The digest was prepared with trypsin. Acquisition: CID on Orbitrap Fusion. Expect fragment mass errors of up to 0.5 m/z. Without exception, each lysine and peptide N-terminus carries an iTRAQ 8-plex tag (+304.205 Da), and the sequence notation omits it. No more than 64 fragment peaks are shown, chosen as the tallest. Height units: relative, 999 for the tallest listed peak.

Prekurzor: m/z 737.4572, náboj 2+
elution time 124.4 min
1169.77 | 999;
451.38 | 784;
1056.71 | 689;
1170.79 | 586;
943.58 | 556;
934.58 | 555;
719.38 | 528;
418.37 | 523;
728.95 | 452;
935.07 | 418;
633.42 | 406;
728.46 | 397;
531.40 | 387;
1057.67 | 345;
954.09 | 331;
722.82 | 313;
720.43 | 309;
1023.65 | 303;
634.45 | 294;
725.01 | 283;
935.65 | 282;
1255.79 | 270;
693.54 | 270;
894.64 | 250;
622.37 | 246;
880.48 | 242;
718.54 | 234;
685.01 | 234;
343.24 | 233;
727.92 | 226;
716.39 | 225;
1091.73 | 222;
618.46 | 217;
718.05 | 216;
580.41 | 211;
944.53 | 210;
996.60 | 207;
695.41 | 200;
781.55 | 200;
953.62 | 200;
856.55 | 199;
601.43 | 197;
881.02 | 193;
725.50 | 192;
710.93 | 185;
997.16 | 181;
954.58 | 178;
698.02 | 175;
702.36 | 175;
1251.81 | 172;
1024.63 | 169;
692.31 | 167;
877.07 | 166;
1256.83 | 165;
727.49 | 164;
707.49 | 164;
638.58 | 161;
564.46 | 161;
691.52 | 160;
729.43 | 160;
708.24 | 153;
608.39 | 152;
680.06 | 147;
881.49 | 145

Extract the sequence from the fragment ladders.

The neutral mass calculated from the precursor m/z 737.4572 and charge 2+ is 1472.900 Da.

y series (read from the C-terminus; start 19.018, water plus a proton):
y1 451.38: +432.36 = K(+304.21)
y2 580.41: +129.03 = E
y3 693.54: +113.13 = L/I
y4 856.55: +163.01 = Y
y5 943.58: +87.03 = S
y6 1056.71: +113.13 = L/I
Final y -> MH+: 417.20 = L/I with the terminal +304.21

b ladder from the N-terminus, baseline proton = 1.007:
b1 418.37: +417.36 = L/I with the terminal +304.21
b2 531.40: +113.03 = L/I
b3 618.46: +87.06 = S
b4 781.55: +163.09 = Y
b5 894.64: +113.09 = L/I
b6 1023.65: +129.01 = E
Beyond the last b ion, up to the whole peptide (MH+, less water): 432.25 = K(+304.21)

Result: LLSYLEK, 1472.906 Da (calculated). Note that the steps do not separate L from I.

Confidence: near certain, 98%
Peak annotations: 451.38 y1; 580.41 y2; 693.54 y3; 856.55 y4; 943.58 y5; 1056.71 y6; 418.37 b1; 531.40 b2; 618.46 b3; 781.55 b4; 894.64 b5; 1023.65 b6; 728.46 precursor-H2O++; 944.53 y5 13C; 1024.63 b6 13C; 1057.67 y6 13C